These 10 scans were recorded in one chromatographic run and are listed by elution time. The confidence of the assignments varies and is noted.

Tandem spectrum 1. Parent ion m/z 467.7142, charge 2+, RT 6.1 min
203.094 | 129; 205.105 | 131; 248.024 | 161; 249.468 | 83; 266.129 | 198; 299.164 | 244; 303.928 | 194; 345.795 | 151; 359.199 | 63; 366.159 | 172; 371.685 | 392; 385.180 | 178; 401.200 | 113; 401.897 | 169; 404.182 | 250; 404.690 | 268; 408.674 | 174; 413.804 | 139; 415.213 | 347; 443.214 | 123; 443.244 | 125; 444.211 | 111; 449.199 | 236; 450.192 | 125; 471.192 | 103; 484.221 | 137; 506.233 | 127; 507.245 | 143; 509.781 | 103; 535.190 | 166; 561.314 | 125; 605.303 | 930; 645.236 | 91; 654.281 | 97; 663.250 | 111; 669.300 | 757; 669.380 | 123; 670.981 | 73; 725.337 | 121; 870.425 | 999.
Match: GAHYM[Oxidation]SPR
Conf.: 0.99
Not ruled out: nothing close
Measured neutral mass: 933.414 Da
Peak annotations: 266.129 (b(3)) | 359.199 (y(3)) | 506.233 (y(4)) | 605.303 (y(5)-64) | 645.236 (b(6)-18) | 663.250 (b(6)) | 669.300 (y(5))

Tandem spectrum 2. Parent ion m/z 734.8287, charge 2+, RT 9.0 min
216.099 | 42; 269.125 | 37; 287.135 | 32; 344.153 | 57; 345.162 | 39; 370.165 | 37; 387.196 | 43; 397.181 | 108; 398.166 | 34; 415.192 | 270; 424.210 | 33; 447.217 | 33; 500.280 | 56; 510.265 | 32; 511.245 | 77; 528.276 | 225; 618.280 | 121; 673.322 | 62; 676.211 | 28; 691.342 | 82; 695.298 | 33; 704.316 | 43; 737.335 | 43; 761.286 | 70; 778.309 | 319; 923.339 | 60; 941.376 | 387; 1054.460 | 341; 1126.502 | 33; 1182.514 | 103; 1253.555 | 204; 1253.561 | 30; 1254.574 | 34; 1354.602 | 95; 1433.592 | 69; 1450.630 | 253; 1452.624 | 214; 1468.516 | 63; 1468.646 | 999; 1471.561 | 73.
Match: NTAGAIYC[Carbamidomethyl]GNNEGK
Conf.: 0.99
Not ruled out: nothing close
Measured neutral mass: 1467.643 Da
Peak annotations: 216.099 (b(2)) | 269.125 (b(3)-18) | 287.135 (b(3)) | 344.153 (b(4)) | 387.196 (a(5)) | 397.181 (b(5)-18) | 398.166 (b(5)-17) | 415.192 (b(5)) | 447.217 (y(4)) | 500.280 (a(6)) | 510.265 (b(6)-18) | 511.245 (b(6)-17) | 528.276 (b(6)) | 618.280 (y(6)) | 673.322 (b(7)-18) | 691.342 (b(7)) | 761.286 (y(7)-17) | 778.309 (y(7)) | 941.376 (y(8)) | 1054.460 (y(9)) | 1182.514 (y(11)) | 1253.555 (y(12)) | 1354.602 (y(13)) | 1468.646 (precursor)

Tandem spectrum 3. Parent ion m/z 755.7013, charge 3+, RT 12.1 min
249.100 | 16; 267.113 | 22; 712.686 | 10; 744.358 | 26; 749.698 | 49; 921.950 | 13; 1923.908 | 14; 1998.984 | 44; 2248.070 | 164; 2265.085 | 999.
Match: EHGVNLSSHESRPVTDELMK
Conf.: 0.60
Not ruled out: nothing close
Measured neutral mass: 2264.082 Da
Peak annotations: 249.100 (b(2)-18) | 267.113 (b(2)) | 712.686 (y(19)(3+)) | 749.698 (precursor-18(3+)) | 921.950 (y(16)(2+)) | 1998.984 (y(18)) | 2265.085 (precursor)

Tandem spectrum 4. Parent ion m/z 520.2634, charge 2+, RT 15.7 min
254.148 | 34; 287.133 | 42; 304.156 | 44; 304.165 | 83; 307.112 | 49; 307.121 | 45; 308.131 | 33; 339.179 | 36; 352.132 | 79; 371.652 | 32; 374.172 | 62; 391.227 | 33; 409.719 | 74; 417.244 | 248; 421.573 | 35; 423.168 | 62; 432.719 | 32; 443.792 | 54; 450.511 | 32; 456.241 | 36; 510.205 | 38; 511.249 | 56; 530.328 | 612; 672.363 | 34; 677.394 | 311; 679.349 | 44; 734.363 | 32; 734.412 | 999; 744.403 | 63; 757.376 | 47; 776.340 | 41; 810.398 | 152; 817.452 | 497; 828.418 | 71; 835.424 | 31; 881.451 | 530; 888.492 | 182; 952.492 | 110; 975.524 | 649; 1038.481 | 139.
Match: SAM[Oxidation]GFLIER
Conf.: 0.99
Not ruled out: nothing close
Measured neutral mass: 1038.512 Da
Peak annotations: 287.133 (y(2)-17) | 304.165 (y(2)) | 352.132 (internal M[Oxidation]GF) | 417.244 (y(3)) | 423.168 (internal AM[Oxidation]GF) | 432.719 (y(7)-17(2+)) | 510.205 (b(5)) | 530.328 (y(4)) | 677.394 (y(5)) | 734.412 (y(6)) | 817.452 (y(7)-64) | 881.451 (y(7)) | 888.492 (y(8)-64) | 952.492 (y(8))

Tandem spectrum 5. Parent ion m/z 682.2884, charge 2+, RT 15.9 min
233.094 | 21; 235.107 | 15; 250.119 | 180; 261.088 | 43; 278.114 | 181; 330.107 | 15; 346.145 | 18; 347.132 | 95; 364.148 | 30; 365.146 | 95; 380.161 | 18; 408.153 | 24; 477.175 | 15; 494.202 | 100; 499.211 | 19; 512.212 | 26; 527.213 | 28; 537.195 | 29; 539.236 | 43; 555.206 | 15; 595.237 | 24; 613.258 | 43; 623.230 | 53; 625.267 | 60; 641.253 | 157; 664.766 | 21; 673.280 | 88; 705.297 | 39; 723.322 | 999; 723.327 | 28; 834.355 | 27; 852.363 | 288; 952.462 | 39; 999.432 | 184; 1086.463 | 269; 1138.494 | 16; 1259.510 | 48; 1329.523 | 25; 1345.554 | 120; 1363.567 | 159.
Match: NYSFEPSGFC[Carbamidomethyl]R
Conf.: 0.99
Not ruled out: nothing close
Measured neutral mass: 1362.562 Da
Peak annotations: 235.107 (internal SF) | 250.119 (a(2)) | 261.088 (b(2)-17) | 278.114 (b(2)) | 347.132 (b(3)-18) | 364.148 (internal SFE) | 365.146 (b(3)) | 494.202 (b(4)-18) | 512.212 (b(4)) | 527.213 (internal YSFE) | 539.236 (y(4)) | 613.258 (a(5)) | 625.267 (y(10)(2+)) | 641.253 (b(5)) | 673.280 (precursor-18(2+)) | 723.322 (y(6)) | 834.355 (y(7)-18) | 852.363 (y(7)) | 999.432 (y(8)) | 1086.463 (y(9)) | 1363.567 (precursor)

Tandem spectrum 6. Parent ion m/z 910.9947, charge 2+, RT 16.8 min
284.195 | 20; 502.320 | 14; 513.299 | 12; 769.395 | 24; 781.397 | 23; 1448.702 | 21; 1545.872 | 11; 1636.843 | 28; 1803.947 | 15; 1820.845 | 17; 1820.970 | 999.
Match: LAVASAGESVYRDELLK
Conf.: 0.90
Not ruled out: nothing close
Measured neutral mass: 1819.975 Da
Peak annotations: 284.195 (b(3)) | 502.320 (y(4)) | 513.299 (b(6)) | 769.395 (y(14)(2+)) | 781.397 (b(15)(2+)) | 1448.702 (b(14)) | 1636.843 (y(15)) | 1820.970 (precursor)

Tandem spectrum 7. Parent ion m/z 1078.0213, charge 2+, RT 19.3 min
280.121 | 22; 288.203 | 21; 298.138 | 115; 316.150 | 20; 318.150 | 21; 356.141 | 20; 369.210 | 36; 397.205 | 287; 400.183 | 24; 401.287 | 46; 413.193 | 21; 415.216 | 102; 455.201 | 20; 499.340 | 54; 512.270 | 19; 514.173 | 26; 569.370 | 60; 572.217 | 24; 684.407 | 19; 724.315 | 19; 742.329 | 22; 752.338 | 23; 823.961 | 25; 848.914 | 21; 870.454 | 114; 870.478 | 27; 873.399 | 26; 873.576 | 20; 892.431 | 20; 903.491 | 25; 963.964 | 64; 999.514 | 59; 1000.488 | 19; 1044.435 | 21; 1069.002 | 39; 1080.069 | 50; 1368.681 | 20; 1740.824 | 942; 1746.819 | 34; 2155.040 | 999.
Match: DLSVPEETDGLEGEDAPIIR
Conf.: 0.99
Not ruled out: nothing close
Measured neutral mass: 2154.028 Da
Peak annotations: 288.203 (y(2)) | 298.138 (b(3)-18) | 316.150 (b(3)) | 397.205 (b(4)-18) | 401.287 (y(3)) | 415.216 (b(4)) | 512.270 (b(5)) | 569.370 (y(5)) | 572.217 (internal PEETD) | 684.407 (y(6)) | 752.338 (b(7)-18) | 870.478 (y(8)) | 963.964 (y(18)(2+)) | 999.514 (y(9)) | 1069.002 (precursor-18(2+)) | 1368.681 (y(13)-17) | 1740.824 (y(16)) | 2155.040 (precursor)

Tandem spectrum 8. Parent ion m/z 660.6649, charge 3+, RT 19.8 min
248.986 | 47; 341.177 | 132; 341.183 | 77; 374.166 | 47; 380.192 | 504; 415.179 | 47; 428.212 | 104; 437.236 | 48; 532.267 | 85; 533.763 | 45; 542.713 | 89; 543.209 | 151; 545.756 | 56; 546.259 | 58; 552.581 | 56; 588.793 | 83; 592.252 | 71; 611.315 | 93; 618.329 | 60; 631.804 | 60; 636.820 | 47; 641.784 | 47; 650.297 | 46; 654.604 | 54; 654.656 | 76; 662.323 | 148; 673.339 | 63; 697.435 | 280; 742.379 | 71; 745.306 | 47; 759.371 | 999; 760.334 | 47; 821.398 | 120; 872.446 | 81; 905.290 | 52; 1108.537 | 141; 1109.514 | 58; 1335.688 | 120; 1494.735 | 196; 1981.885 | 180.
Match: VKGEYPADTFLPPFENR
Conf.: 0.60
Not ruled out: nothing close
Measured neutral mass: 1978.973 Da
Peak annotations: 380.192 (y(6)(2+)) | 545.756 (b(10)-18(2+)) | 546.259 (b(10)-17(2+)) | 611.315 (b(11)(2+)) | 654.656 (precursor-18(3+)) | 662.323 (y(5)) | 759.371 (y(6)) | 872.446 (y(7)) | 1108.537 (b(10))

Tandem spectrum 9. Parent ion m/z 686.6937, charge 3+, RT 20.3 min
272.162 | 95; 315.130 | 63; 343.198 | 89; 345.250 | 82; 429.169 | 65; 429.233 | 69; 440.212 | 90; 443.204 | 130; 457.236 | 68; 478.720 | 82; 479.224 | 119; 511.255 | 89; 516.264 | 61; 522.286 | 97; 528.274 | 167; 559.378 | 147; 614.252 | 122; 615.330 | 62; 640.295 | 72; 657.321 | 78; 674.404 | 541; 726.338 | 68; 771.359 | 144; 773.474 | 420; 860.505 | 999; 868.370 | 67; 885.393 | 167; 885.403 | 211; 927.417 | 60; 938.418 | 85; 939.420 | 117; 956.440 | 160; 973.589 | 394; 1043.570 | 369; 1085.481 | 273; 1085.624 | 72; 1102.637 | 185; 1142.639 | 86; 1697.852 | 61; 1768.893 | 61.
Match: SALANAENNAELSVDTLVVK
Conf.: 0.99
Not ruled out: nothing close
Measured neutral mass: 2057.059 Da
Peak annotations: 272.162 (b(3)) | 315.130 (internal NAE) | 343.198 (b(4)) | 345.250 (y(3)) | 429.169 (internal NAEN) | 429.233 (internal ELSV) | 440.212 (b(5)-17) | 457.236 (b(5)) | 511.255 (b(6)-17) | 528.274 (b(6)) | 559.378 (y(5)) | 640.295 (b(7)-17) | 657.321 (b(7)) | 674.404 (y(6)) | 771.359 (b(8)) | 773.474 (y(7)) | 860.505 (y(8)) | 868.370 (b(9)-17) | 885.403 (b(9)) | 938.418 (b(10)-18) | 939.420 (b(10)-17) | 956.440 (b(10)) | 973.589 (y(9)) | 1085.481 (b(11)) | 1102.637 (y(10)) | 1697.852 (y(16)-18) | 1768.893 (y(17)-18)

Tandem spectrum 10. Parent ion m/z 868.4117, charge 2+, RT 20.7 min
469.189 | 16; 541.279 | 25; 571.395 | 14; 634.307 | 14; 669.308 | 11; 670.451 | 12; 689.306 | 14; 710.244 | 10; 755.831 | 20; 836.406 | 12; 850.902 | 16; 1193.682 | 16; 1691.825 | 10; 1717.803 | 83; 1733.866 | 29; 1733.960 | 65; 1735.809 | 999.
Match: [Gln->pyro-Glu]-QDLESLDDYLKEER
Conf.: 0.60
Not ruled out: nothing close
Measured neutral mass: 1734.809 Da
Peak annotations: 469.189 (b(4)) | 634.307 (y(10)(2+)) | 669.308 (b(6)) | 1735.809 (precursor)

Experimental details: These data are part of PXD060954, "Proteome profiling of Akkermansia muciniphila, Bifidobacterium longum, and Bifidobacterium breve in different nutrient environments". Sample source (organism): Akkermansia muciniphila ATCC BAA-835. The protein sample was treated with trypsin for digestion. Analysis was carried out on timsTOF Pro.